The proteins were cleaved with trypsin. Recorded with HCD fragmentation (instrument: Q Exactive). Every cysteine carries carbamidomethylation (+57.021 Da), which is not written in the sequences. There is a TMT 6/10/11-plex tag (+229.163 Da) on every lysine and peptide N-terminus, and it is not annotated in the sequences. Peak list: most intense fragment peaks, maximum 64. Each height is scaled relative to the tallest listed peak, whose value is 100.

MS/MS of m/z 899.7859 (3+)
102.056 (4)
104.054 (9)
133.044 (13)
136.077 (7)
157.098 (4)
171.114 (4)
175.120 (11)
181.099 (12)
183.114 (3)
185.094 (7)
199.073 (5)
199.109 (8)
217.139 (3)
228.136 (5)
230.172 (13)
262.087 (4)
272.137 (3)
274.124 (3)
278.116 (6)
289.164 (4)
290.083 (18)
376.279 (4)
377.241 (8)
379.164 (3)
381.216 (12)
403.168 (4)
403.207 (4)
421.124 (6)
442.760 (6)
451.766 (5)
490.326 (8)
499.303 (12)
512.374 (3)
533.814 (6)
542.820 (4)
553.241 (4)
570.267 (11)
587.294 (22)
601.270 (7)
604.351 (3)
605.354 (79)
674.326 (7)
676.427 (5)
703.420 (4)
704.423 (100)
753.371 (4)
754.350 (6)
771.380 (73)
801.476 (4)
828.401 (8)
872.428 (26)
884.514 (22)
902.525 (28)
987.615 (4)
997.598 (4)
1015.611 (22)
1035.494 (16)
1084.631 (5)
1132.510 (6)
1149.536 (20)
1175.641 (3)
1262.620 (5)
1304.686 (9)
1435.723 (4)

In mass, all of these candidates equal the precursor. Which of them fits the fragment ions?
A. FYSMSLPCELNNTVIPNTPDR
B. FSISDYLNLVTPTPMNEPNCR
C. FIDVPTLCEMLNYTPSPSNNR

C, which is FIDVPTLCEMLNYTPSPSNNR. Count of matched b and y ions: 2 for A, 2 for B and 20 for C.

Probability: 90%
Interpreted peaks: 102.056 (immonium E), 104.054 (immonium M), 133.044 (immonium C(cam)), 136.077 (immonium Y), 157.098 (internal PS-CO), 171.114 (internal PT-CO), 175.120 (y1), 181.099 (internal PT-H2O), 185.094 (internal PS), 199.109 (internal PT), 228.136 (internal LN), 230.172 (cleaved tag), 262.087 (internal CE-CO), 272.137 (y2-NH3), 274.124 (internal LC), 278.116 (internal NY), 289.164 (y2), 290.083 (internal CE), 377.241 (b1), 379.164 (internal NYT), 403.168 (internal LCE), 403.207 (y3), 421.124 (internal CEM), 490.326 (b2), 570.267 (y5-NH3), 587.294 (y5), 601.270 (internal PTLCE), 605.354 (b3), 674.326 (y6), 676.427 (a4), 704.423 (b4), 753.371 (y7-H2O), 754.350 (y7-NH3), 771.380 (y7), 801.476 (b5), 872.428 (y8), 884.514 (b6-H2O), 902.525 (b6), 987.615 (a7), 997.598 (b7-H2O), 1015.611 (b7), 1035.494 (y9), 1132.510 (y10-NH3), 1149.536 (y10), 1175.641 (b8), 1262.620 (y11), 1304.686 (b9), 1435.723 (b10)